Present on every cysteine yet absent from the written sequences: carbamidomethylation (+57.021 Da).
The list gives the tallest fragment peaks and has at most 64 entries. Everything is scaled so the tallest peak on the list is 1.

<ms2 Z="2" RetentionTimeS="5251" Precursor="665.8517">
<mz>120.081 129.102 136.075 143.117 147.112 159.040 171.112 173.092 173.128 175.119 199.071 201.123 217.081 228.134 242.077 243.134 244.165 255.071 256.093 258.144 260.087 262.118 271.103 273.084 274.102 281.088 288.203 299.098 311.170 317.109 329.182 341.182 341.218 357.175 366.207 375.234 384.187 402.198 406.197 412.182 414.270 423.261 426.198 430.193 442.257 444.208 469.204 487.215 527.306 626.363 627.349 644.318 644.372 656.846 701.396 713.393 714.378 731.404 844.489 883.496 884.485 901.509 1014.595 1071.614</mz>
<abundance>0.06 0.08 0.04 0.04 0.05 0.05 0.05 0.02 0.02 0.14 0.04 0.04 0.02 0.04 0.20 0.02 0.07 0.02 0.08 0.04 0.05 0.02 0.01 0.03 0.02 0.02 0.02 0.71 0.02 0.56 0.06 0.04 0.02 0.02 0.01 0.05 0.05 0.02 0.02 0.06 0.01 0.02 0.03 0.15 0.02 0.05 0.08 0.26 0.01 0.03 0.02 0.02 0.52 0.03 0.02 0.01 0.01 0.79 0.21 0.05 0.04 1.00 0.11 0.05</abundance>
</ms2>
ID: [Carbamyl]-DTGLGLSPTASLR
Conf.: 0.85
Precursor error: +0.0 ppm; Cleavages seen: 10 of 12; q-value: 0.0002; From protein: Alpha-2-macroglobulin (A2M, Q7SIH1); Taxon: Bos taurus; Observed mass: 1329.689 Da
Interpreted peaks:
y9: 901.509
y7: 731.404
b3-H2O: 299.098
b3: 317.109
y6: 644.372
b5: 487.215
y8: 844.489
b2-H2O: 242.077
b4: 430.193
y1: 175.119
y10: 1014.595
b5-H2O: 469.204
TGLG internal: 329.182
b4-H2O: 412.182
y11: 1071.614
b1: 159.040
b2: 260.087
y3: 375.234
y9-H2O: 883.496
GL internal: 171.112
LS internal: 201.123
y9-NH3: 884.485
GL-CO internal: 143.117
GLG internal: 228.134
GLS internal: 258.144
precursor-H2O 2+: 656.846
y6-H2O: 626.363
y2: 288.203
a4: 402.198
TA internal: 173.092
LS-CO internal: 173.128
SPTA internal: 357.175
y6-NH3: 627.349
y9-H2O 2+: 442.257
GLGL internal: 341.218
y11-H2O 2+: 527.306
y7-NH3: 714.378
y7-H2O: 713.393
y7 2+: 366.207

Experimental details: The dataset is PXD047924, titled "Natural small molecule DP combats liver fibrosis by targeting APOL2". Material from Homo sapiens was analysed. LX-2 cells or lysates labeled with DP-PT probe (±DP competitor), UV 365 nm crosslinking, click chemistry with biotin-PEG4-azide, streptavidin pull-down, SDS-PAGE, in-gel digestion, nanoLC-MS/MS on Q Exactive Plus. Recorded for this sample: strain: LX-2; material: hepatic stellate cells (live-cell labeling); comparison: 10 µM DP-PT probe versus no-probe control. Protease used: trypsin. Fragmentation by HCD.